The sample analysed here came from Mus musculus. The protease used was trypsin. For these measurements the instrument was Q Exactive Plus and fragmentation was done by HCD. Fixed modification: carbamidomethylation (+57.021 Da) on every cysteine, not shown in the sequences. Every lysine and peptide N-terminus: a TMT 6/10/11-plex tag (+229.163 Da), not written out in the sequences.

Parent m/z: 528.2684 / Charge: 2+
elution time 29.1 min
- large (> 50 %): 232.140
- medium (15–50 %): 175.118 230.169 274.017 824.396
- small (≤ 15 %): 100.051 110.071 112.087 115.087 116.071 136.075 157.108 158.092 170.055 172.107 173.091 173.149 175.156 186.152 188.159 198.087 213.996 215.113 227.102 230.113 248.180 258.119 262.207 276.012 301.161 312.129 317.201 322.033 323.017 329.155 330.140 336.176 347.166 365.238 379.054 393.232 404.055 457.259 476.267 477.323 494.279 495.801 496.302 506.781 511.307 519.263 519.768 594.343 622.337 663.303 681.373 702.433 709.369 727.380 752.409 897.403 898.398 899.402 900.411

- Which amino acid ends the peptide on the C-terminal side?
  Residue: arginine (R).

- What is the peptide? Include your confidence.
  YTQSN[Deamidated]GR
Confidence in the match: 0.99

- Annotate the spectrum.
  232.140	y2
230.169	intact tag
824.396	b5
175.118	y1
158.092	y1-NH3
393.232	b1
215.113	y2-NH3
622.337	b3
494.279	b2
347.166	y3
365.238	a1
329.155	y3-H2O
330.140	y3-NH3
709.369	b4
112.087	imm(R-NH3)
681.373	a4
663.303	y6
230.113	int. TQ
594.343	a3
519.768	prec-H2O²⁺ isotope
519.263	prec-H2O²⁺
136.075	imm(Y)
157.108	y1-H2O
476.267	b2-H2O

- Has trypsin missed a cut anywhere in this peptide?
  No missed sites.

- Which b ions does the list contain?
  b1, b2, b3, b4 and b5.

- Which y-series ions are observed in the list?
  y1, y2, y3 and y6.